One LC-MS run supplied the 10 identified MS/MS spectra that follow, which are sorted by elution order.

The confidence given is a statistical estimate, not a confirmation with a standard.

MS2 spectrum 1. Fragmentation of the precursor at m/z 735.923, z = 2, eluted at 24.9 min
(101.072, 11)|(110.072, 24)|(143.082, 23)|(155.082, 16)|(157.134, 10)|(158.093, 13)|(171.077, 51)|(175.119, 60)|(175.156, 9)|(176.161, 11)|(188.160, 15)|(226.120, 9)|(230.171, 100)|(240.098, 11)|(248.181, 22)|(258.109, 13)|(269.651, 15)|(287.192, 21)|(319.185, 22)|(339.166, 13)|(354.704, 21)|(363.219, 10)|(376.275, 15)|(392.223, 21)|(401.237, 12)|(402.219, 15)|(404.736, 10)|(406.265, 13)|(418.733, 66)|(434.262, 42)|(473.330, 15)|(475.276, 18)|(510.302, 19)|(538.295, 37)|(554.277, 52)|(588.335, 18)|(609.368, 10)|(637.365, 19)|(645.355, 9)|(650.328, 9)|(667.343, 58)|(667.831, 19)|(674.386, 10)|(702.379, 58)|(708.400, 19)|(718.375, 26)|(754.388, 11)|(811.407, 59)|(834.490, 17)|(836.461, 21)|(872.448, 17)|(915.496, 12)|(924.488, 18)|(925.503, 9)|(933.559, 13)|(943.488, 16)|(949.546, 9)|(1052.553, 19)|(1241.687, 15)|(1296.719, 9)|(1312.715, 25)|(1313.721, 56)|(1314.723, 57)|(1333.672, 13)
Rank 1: [TMT6plex]-GGGHVAQIYAIR - confident, 99%
Share of listed intensity explained: 35% | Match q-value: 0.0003 | Source protein: Small ribosomal subunit protein uS9 (RPS16, P62249) | Protein's organism: Homo sapiens | Observed mass: 1469.831 Da
Peak identities: y1 175.119; y7 834.490; y8 933.559; b1 287.192; b3 401.237; b4 538.295; b5 637.365; b6 708.400; b6²⁺ 354.704; b7 836.461; b7²⁺ 418.733; b8 949.546; b8²⁺ 475.276; b11 1296.719; y1-NH3 158.093; a4 510.302; a5 609.368; imm(Q) 101.072; imm(H) 110.072; cleaved tag 230.171

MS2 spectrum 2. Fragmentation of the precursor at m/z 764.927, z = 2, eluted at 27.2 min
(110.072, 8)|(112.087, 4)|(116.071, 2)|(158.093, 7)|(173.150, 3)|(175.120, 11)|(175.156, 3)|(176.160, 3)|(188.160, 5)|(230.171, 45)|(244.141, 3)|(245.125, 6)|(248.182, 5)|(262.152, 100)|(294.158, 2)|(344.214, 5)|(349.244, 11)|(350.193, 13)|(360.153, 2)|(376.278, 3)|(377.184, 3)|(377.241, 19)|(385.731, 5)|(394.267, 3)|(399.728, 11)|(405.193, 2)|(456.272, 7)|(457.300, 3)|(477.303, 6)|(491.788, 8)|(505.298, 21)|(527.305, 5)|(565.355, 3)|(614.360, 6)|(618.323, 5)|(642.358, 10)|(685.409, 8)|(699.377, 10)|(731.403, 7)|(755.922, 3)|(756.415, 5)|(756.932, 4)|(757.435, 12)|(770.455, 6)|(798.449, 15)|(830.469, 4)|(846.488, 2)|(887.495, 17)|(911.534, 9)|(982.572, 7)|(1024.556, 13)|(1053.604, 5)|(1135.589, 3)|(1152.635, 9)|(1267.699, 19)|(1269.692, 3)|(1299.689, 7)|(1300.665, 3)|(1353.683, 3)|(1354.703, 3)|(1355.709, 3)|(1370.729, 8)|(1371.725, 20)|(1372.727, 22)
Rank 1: [TMT6plex]-FQHGVIAAVDSR - confident, 99%
Share of listed intensity explained: 70% | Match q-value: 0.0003 | Source protein: Proteasome subunit beta type-8 (PSMB8, P28062) | Protein's organism: Homo sapiens | Observed mass: 1527.839 Da
Peak identities: y1 175.120; y2 262.152; y3 377.184; y6 618.323; y7 731.403; y8 830.469; y9 887.495; y10 1024.556; b1 377.241; b2 505.298; b3 642.358; b4 699.377; b5 798.449; b6 911.534; b6²⁺ 456.272; b7 982.572; b7²⁺ 491.788; b8 1053.604; b8²⁺ 527.305; b10 1267.699; y1-NH3 158.093; y2-H2O 244.141; y2-NH3 245.125; y3-NH3 360.153; y11-NH3 1135.589; a1 349.244; a2 477.303; a3 614.360; a5 770.455; precursor-H2O²⁺ 755.922; precursor-NH3²⁺ 756.415; int(HGV) 294.158; imm(H) 110.072; imm(R-NH3) 112.087; cleaved tag 230.171

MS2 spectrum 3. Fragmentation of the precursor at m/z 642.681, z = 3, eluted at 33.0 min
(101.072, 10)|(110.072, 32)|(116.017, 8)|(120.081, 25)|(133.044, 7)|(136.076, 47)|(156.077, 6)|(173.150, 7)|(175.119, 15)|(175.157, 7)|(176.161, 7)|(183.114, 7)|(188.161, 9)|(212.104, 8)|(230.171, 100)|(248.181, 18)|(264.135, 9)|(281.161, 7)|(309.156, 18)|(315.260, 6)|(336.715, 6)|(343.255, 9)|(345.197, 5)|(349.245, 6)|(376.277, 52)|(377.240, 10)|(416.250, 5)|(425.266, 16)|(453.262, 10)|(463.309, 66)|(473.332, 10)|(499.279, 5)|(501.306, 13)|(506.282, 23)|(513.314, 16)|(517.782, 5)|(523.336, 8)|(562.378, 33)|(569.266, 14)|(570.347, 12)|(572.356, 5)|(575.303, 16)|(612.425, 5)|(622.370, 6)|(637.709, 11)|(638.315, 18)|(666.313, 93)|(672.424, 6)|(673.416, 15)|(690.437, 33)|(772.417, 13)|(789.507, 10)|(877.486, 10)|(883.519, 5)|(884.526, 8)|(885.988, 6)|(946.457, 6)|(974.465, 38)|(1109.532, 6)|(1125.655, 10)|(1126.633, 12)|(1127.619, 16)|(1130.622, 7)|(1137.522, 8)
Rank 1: [TMT6plex]-FEC[Carbamidomethyl]PPNYVQVSK[TMT6plex] - confident, 99%
Share of listed intensity explained: 61% | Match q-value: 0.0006 | Source protein: Fibulin-2 (FBLN2, P98095) | Protein's organism: Homo sapiens | Observed mass: 1925.021 Da
Peak identities: y1 376.277; y2 463.309; y3 562.378; y4 690.437; y5 789.507; b1 377.240; b2 506.282; b3 666.313; b6 974.465; b7 1137.522; y4-H2O 672.424; y4-NH3 673.416; y4-H2O²⁺ 336.715; a1 349.245; a3 638.315; a7 1109.532; int(PN) 212.104; int(PPN) 309.156; imm(Q) 101.072; imm(F) 120.081; imm(C(cam)) 133.044; imm(Y) 136.076; cleaved tag 230.171

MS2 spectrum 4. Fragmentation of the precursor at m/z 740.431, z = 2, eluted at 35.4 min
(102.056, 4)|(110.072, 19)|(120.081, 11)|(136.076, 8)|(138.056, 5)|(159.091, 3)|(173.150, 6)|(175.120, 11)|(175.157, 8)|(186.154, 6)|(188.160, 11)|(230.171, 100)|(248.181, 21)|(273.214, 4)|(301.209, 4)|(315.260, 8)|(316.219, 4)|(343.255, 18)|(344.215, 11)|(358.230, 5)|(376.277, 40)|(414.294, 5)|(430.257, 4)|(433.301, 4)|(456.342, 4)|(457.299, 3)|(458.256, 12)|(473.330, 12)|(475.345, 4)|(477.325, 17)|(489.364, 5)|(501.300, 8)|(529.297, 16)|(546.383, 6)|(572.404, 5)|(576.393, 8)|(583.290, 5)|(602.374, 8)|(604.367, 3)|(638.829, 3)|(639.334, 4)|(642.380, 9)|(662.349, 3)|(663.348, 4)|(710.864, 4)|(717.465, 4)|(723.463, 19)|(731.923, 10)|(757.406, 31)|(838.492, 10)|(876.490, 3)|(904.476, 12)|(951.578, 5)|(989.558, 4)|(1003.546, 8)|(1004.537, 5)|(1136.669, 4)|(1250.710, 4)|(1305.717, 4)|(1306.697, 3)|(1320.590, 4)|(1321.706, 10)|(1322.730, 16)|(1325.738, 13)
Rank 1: [TMT6plex]-NNALDFVTK[TMT6plex] - confident, 99%
Share of listed intensity explained: 53% | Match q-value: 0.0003 | Source protein: Apolipoprotein B-100 (APOB, P04114) | Protein's organism: Homo sapiens | Observed mass: 1478.847 Da
Peak identities: y1 376.277; y2 477.325; y3 576.393; y4 723.463; y5 838.492; y6 951.578; y8 1136.669; b1 344.215; b2 458.256; b3 529.297; b4 642.380; b5 757.406; b6 904.476; b7 1003.546; a1 316.219; a3 501.300; precursor-NH3²⁺ 731.923; imm(F) 120.081; cleaved tag 230.171

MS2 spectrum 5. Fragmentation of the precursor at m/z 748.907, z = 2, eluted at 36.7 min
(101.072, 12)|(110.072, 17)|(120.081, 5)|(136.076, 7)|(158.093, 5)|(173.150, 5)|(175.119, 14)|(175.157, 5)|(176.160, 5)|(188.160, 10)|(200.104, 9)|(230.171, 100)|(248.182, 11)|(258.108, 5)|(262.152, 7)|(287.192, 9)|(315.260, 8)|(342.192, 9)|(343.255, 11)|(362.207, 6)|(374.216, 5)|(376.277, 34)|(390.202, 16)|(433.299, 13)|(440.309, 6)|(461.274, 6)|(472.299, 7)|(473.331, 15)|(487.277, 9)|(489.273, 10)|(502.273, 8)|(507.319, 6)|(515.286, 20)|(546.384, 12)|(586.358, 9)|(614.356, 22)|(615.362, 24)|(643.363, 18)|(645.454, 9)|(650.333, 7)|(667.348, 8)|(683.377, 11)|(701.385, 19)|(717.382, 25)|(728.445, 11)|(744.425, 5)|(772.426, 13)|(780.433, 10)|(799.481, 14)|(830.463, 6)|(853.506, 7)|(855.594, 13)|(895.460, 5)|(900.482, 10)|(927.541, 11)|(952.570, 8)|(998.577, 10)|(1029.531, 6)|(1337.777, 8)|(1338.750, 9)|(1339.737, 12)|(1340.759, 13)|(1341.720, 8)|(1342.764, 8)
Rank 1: [TMT6plex]-C[Carbamidomethyl]VIDIC[Carbamidomethyl]MK[TMT6plex] - confident, 99%
Share of listed intensity explained: 30% | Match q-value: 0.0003 | Source protein: Eukaryotic translation initiation factor 3 subunit D (EIF3D, O15371) | Protein's organism: Homo sapiens | Observed mass: 1495.799 Da
Peak identities: y1 376.277; y2 507.319; y3 667.348; y4 780.433; y5 895.460; b1 390.202; b2 489.273; b4 717.382; b5 830.463; a1 362.207; a2 461.274; cleaved tag 230.171
Probably mixed in: [TMT6plex]-GPMVSAQESQAQAILQQAR, charge 3, m/z 748.07; its peaks: y1 175.119; y3 374.216; y4 502.273; b3 515.286; b4 614.356; y5 615.362; b5 701.385; y6 728.445; b6 772.426; y7 799.481; b7 900.482; y8 927.541; y9 998.577; b8 1029.531

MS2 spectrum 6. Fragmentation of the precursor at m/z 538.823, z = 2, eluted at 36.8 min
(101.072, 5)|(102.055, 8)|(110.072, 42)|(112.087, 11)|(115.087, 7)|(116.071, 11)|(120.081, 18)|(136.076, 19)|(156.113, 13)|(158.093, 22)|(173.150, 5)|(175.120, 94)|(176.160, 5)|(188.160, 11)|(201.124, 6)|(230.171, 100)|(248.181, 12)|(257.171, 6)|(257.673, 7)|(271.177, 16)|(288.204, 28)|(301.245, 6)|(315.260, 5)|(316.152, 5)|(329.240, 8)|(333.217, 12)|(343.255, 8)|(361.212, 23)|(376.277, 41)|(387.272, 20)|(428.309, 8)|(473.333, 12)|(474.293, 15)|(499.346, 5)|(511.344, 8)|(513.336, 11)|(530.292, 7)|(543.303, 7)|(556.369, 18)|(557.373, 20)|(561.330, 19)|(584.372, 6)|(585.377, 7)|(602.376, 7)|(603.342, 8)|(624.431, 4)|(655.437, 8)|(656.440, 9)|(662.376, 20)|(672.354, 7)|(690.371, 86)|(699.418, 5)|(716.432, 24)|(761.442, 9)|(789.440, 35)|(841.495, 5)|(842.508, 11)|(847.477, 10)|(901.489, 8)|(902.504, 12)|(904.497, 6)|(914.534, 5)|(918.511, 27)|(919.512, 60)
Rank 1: [TMT6plex]-MLSEVLR - confident, 99%
Share of listed intensity explained: 51% | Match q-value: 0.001 | Source protein: Platelet endothelial cell adhesion molecule (PECAM1, P16284) | Protein's organism: Homo sapiens | Observed mass: 1075.631 Da
Peak identities: y1 175.120; y2 288.204; y3 387.272; y5 603.342; y6 716.432; b1 361.212; b2 474.293; b3 561.330; b4 690.371; b5 789.440; y1-NH3 158.093; y2-NH3 271.177; a1 333.217; a4 662.376; a5 761.442; int(SEV) 316.152; imm(E) 102.055; imm(R-NH3) 112.087; cleaved tag 230.171

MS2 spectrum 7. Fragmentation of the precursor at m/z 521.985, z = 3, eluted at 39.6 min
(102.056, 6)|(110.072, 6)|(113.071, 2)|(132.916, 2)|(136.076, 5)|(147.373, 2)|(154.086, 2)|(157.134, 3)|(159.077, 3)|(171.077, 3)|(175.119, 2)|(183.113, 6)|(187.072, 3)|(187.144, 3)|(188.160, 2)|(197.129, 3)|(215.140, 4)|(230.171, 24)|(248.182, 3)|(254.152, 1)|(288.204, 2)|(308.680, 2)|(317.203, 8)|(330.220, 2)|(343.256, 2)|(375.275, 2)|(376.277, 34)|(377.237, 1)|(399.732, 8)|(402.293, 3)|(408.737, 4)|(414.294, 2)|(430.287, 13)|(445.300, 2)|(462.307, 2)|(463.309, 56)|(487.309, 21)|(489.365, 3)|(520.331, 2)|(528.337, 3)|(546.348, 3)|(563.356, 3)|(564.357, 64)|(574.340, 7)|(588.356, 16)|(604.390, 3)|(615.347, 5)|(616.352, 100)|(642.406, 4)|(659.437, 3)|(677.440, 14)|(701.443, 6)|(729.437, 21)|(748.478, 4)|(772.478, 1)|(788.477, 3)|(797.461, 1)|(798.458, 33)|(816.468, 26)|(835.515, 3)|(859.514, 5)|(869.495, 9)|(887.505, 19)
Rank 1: [TMT6plex]-SLGEISALTSK[TMT6plex] - confident, 99%
Share of listed intensity explained: 85% | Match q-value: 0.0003 | Source protein: Vinculin (VCL, P18206) | Protein's organism: Homo sapiens | Observed mass: 1562.933 Da
Peak identities: y1 376.277; y2 463.309; y3 564.357; y4 677.440; y5 748.478; y6 835.515; b1 317.203; b2 430.287; b3 487.309; b4 616.352; b5 729.437; b6 816.468; b7 887.505; y2-H2O 445.300; y3-H2O 546.348; y4-H2O 659.437; y4-H2O²⁺ 330.220; b6-H2O 798.458; b7-H2O 869.495; a2 402.293; a4 588.356; a5 701.443; a6 788.477; a7 859.514; int(SA) 159.077; int(GE) 187.072; int(LT-CO) 187.144; int(LT-H2O) 197.129; int(LT) 215.140; imm(E) 102.056; cleaved tag 230.171

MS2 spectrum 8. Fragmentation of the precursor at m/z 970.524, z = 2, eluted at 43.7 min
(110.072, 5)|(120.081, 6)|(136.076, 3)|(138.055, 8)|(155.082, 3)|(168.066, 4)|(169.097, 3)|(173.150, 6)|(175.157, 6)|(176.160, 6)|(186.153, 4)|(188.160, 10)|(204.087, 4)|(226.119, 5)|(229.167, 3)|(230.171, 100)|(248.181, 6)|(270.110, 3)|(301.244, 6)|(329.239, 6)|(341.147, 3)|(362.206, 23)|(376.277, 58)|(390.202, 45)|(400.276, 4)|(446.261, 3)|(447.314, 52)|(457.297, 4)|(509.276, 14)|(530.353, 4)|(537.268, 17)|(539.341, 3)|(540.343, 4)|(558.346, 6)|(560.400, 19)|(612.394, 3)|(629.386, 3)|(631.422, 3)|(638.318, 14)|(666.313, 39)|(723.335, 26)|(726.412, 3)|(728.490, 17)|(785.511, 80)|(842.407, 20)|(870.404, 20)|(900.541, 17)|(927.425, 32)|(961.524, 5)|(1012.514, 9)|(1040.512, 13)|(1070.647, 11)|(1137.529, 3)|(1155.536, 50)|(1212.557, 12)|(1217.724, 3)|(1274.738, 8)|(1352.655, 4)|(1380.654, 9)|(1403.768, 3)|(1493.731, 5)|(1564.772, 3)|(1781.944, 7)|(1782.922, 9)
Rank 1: [TMT6plex]-C[Carbamidomethyl]FEGFGIDGPAIAK[TMT6plex] - confident, 99%
Share of listed intensity explained: 85% | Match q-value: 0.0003 | Source protein: Complement factor H (CFH, P08603) | Protein's organism: Homo sapiens | Observed mass: 1939.033 Da
Peak identities: y1 376.277; y2 447.314; y3 560.400; y5 728.490; y6 785.511; y7 900.541; y9 1070.647; y11 1274.738; y12 1403.768; b1 390.202; b2 537.268; b3 666.313; b4 723.335; b5 870.404; b6 927.425; b7 1040.512; b8 1155.536; b9 1212.557; b11 1380.654; b12 1493.731; b13 1564.772; b8-H2O 1137.529; a1 362.206; a2 509.276; a3 638.318; a5 842.407; a7 1012.514; a11 1352.655; precursor-H2O²⁺ 961.524; int(GP) 155.082; int(PA) 169.097; int(GPA) 226.119; int(DGP) 270.110; int(DGPA) 341.147; imm(F) 120.081; cleaved tag 230.171

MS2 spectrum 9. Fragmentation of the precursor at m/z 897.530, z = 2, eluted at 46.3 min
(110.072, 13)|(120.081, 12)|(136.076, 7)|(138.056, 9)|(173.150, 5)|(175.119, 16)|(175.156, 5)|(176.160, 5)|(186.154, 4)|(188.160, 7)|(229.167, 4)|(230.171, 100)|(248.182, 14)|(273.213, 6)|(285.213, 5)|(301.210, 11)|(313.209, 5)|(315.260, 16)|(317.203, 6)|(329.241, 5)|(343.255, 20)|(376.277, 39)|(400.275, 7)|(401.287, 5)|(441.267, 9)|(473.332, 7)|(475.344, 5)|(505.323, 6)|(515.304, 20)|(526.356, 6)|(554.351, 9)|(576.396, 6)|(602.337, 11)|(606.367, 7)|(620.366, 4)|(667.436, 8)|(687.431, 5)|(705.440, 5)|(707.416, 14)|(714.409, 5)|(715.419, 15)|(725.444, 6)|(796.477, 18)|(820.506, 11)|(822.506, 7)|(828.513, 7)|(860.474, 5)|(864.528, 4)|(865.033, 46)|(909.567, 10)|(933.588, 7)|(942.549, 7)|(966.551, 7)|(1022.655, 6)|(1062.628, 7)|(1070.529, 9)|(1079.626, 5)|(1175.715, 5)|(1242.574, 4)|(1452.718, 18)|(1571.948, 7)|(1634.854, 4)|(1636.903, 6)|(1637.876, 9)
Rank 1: [TMT6plex]-AVDSLLNFETVK[TMT6plex] - confident, 99%
Share of listed intensity explained: 39% | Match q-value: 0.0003 | Source protein: ATP-binding cassette sub-family B member 6 (ABCB6, Q9NP58) | Protein's organism: Homo sapiens | Observed mass: 1793.045 Da
Peak identities: y1 376.277; y2 475.344; y3 576.396; y4 705.440; y6 966.551; y7 1079.626; b1 301.210; b2 400.275; b3 515.304; b4 602.337; b5 715.419; b6 828.513; b7 942.549; y4-H2O 687.431; a1 273.213; imm(F) 120.081; cleaved tag 230.171
Probably mixed in: [TMT6plex]-LPIGDVATQYFADR, charge 2, m/z 897.98; its peaks: y1 175.119; b5 725.444; y9 1070.529; y11 1242.574; y13 1452.718

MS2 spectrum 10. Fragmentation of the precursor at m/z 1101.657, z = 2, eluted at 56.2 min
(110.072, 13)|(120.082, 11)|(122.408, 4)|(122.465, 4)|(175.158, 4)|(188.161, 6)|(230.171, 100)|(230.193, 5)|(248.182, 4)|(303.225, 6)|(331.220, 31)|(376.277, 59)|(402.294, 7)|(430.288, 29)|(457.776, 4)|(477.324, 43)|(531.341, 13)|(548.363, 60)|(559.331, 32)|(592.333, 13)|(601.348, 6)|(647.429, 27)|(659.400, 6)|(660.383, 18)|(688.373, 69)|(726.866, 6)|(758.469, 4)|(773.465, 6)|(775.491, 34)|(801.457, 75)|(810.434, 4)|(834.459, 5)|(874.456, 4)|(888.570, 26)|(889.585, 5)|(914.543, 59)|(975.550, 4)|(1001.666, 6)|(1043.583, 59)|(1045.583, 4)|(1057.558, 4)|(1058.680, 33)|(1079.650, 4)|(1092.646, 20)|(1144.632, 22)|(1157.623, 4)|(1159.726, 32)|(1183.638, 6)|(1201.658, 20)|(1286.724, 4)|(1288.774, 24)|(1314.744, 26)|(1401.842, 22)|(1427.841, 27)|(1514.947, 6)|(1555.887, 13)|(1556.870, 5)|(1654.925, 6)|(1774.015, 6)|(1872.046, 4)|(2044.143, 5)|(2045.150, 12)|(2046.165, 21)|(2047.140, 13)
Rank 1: [TMT6plex]-TVEELLETGLIQVATK[TMT6plex] - confident, 99%
Share of listed intensity explained: 83% | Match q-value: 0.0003 | Source protein: Kinectin (KTN1, Q86UP2) | Protein's organism: Homo sapiens | Observed mass: 2201.299 Da
Peak identities: y1 376.277; y2 477.324; y3 548.363; y4 647.429; y5 775.491; y6 888.570; y7 1001.666; y8 1058.680; y9 1159.726; y10 1288.774; y11 1401.842; y12 1514.947; b1 331.220; b2 430.288; b3 559.331; b4 688.373; b5 801.457; b6 914.543; b7 1043.583; b8 1144.632; b9 1201.658; b10 1314.744; b11 1427.841; b12 1555.887; y5-NH3 758.469; b9-H2O 1183.638; a1 303.225; a2 402.294; a3 531.341; a4 660.383; a5 773.465; precursor-H2O²⁺ 1092.646; cleaved tag 230.171

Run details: Taxonomy: Homo sapiens. Experimental condition: run type: fraction series; material: synovial tissue; mixed groups: rheumatoid arthritis pools and osteoarthritis pools; extract: high pH reversed-phase peptide fraction. The sample was digested using trypsin. Instrument: Q Exactive, HCD.